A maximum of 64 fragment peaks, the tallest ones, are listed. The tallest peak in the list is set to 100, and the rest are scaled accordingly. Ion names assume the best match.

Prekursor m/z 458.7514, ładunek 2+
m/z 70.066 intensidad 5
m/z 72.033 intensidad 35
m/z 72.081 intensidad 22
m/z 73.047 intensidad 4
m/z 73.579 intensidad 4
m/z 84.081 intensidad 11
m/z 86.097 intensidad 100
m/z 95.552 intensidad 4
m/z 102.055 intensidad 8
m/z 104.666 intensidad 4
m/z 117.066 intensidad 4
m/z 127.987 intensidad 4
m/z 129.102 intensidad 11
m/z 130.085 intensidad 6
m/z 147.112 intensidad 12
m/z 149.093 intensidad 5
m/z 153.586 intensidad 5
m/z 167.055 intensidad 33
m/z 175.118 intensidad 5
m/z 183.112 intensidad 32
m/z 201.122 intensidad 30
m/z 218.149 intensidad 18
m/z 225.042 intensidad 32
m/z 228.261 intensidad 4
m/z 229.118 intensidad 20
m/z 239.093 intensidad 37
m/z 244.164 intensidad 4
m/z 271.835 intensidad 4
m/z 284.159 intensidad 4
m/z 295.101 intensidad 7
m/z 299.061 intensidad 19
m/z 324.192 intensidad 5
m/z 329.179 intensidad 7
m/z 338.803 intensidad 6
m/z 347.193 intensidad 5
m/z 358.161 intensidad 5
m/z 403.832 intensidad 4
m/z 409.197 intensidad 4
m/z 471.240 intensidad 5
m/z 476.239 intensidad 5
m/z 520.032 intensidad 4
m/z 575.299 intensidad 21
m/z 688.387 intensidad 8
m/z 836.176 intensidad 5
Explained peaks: {"y1": 147.112, "y2": 218.149, "y3": 347.193, "y5": 575.299, "y6": 688.387, "b2": 229.118, "y1-H2O": 129.102, "y1-NH3": 130.085, "y3-H2O": 329.179, "b3-H2O": 324.192, "a1": 102.055, "a2": 201.122, "int. DLE": 358.161, "int. LDLE": 471.240, "imm(V)": 72.081, "imm(K-NH3)": 84.081, "imm(L/I)": 86.097}
What it could be: {"EVLDLEAK": "99%"}
Modified residues: none | Share of listed intensity explained: 51% | From protein: Chromosome partition protein Smc (smc, A0A0K2G869) | Residues: 695-702 | Taxon: Nitrospira moscoviensis | Neutral mass: 915.488 Da | Order not fixed by the main ion series: E1-V2, D4-L5

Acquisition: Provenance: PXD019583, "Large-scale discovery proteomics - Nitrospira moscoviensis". The origin of the sample is Nitrospira moscoviensis. Sample details: run type: fraction series; strain: M-1; genome: NZ_CP011801.1; material: cells; medium: NOB mineral salts medium with nitrite; setting: membrane bioreactor, steady state; extract: soluble protein fraction, high pH reversed-phase fractionated; fraction: high pH fraction 1. The enzyme used for digestion was trypsin. Data acquired on Q Exactive.